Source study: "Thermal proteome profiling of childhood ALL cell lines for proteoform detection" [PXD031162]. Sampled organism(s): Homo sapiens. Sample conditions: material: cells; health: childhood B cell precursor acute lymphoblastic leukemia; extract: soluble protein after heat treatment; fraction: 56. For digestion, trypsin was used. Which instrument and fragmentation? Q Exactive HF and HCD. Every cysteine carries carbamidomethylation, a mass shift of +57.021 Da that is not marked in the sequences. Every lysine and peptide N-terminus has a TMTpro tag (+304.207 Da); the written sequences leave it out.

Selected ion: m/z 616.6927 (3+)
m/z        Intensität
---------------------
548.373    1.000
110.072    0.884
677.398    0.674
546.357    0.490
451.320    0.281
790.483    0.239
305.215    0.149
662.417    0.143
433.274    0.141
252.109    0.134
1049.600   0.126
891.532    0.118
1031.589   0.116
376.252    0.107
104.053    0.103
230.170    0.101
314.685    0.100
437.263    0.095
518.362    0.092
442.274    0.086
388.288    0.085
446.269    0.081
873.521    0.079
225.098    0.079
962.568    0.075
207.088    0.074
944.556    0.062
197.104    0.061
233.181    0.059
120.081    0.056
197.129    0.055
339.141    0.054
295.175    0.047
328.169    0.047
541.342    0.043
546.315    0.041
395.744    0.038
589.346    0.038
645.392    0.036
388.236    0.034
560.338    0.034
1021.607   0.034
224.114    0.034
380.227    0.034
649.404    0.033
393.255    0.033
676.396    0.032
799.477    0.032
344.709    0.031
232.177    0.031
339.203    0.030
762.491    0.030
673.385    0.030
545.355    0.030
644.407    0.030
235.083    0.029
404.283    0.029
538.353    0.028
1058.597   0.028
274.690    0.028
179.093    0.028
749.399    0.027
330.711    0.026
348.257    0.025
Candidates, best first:
* AGIMITASHNPK	0.99
Formula: C69[13C]14H140N18[15N]4O22S
Theoretical neutral mass: 1847.0584 Da
Precursor mass error: -1.2 ppm
Explained intensity: 79%
Cleavages seen: 11 of 11
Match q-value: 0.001
From protein: Phosphopentomutase (PGM2, Q96G03)
Measured neutral mass: 1847.056 Da
Cleavage: one end was not made by the enzyme
Fragment annotation: 104.053 = imm. M, 110.072 = imm. H, 197.104 = int(SH-28), 207.088 = int(SH-18), 224.114 = int(HN-28), 225.098 = int(SH), 252.109 = int(HN), 274.690 = y2^2, 305.215 = intact tag, 339.141 = int(SHN), 348.257 = a1, 376.252 = b1, 433.274 = b2, 451.320 = y1, 518.362 = a3, 546.357 = b3, 548.373 = y2, 644.407 = y3-18, 645.392 = y3-17, 649.404 = a4, 662.417 = y3, 677.398 = b4, 762.491 = a5, 790.483 = b5, 799.477 = y4, 873.521 = b6-18, 891.532 = b6, 944.556 = b7-18, 962.568 = b7, 1021.607 = a8, 1031.589 = b8-18, 1049.600 = b8, 1058.597 = y7